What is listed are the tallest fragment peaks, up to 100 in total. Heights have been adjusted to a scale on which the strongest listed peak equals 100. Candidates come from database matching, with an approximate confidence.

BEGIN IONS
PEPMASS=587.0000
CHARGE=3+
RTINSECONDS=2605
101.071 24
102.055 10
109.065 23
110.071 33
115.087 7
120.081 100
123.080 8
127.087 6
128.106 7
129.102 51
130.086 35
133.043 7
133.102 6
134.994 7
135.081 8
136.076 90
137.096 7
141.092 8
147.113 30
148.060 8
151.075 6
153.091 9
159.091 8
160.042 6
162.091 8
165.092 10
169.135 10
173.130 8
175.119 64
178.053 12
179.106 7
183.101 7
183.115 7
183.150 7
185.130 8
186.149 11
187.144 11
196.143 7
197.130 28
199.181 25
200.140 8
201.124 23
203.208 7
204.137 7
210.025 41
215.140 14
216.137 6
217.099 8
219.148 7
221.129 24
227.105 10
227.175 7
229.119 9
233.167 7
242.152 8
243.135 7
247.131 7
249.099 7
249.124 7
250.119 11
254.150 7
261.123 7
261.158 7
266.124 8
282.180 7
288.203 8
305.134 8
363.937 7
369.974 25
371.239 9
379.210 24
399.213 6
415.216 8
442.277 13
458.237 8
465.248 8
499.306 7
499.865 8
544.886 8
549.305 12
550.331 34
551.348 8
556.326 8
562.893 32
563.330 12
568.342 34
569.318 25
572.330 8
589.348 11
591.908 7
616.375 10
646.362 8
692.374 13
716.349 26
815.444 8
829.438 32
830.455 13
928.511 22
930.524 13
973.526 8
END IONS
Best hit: QHIPLIQVIC[Carbamidomethyl]NPGLR isolated at M+1 - 90%
Mods: carbamidomethylation on C10 | Molecular formula: C78H132N24O20S | Theoretical neutral mass: 1756.9770 Da | Protein: Dynein axonemal heavy chain 7 (DNAH7, Q8WXX0) | Taxon: Homo sapiens | Precursor neutral mass: 1757.978 Da (M+1 peak)
Labelled peaks: a1 101.07, imm H 110.07, imm C(cam) 133.04, y1 175.12, b2-NH3 249.10, b2 266.12, y2 288.20, b3 379.21, y7 2+ 415.22, y4 442.28, y5 556.33, b5-NH3 572.33, b5 589.35, y6 716.35, y7 829.44, y8 928.51

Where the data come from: The sample was prepared from Homo sapiens. Sample conditions: material: ejaculated spermatozoa. Protein digestion was performed with trypsin. Precursors were fragmented using HCD.